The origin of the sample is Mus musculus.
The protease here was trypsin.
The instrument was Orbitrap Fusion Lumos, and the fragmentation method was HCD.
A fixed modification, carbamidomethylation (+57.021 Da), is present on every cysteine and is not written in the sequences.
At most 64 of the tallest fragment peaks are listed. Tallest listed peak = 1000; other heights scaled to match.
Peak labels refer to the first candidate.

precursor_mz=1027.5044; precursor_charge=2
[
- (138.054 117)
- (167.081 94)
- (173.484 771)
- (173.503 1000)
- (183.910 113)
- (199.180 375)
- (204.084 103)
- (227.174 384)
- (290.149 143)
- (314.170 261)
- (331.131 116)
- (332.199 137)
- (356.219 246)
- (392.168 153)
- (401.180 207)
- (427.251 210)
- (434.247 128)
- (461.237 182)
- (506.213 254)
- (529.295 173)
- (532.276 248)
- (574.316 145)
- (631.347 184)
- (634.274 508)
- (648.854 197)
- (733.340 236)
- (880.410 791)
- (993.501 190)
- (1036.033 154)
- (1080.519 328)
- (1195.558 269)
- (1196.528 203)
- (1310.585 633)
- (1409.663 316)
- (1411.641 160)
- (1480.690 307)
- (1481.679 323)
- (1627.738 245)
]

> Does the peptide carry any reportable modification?
No, nothing to report.

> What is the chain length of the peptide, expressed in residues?
Residues: 18.

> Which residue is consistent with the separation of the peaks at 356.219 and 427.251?
Observed 71.032, residue mass 71.037, matched to alanine (A).

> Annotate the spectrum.
ion	m/z
y(3)	392.168
y(4)	506.213
y(5)	634.274
y(6)	733.340
y(7)	880.410
y(8)	993.501
y(9)	1080.519
y(10)	1195.558
y(11)	1310.585
y(12)	1409.663
y(13)	1480.690
y(14)	1627.738
b(2)	227.174
b(3)	356.219
b(4)	427.251
b(5)	574.316
a(2)	199.180
internal AFA	290.149
internal LEA	314.170
internal LEAF	461.237

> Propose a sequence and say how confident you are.
#1 ILEAFAVDDSIFVQNCGR [0.99]

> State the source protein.
Phosphatidylinositol 3,4,5-trisphosphate-dependent Rac exchanger 1 protein (Prex1, Q69ZK0), residues 876 to 893.

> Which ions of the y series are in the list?
y3, y4, y5, y6, y7, y8, y9, y10, y11, y12, y13 and y14.

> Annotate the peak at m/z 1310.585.
The peak at m/z 1310.585 comes from y(11), that is, the last 11 residues (DDSIFVQNCGR), charge 1+.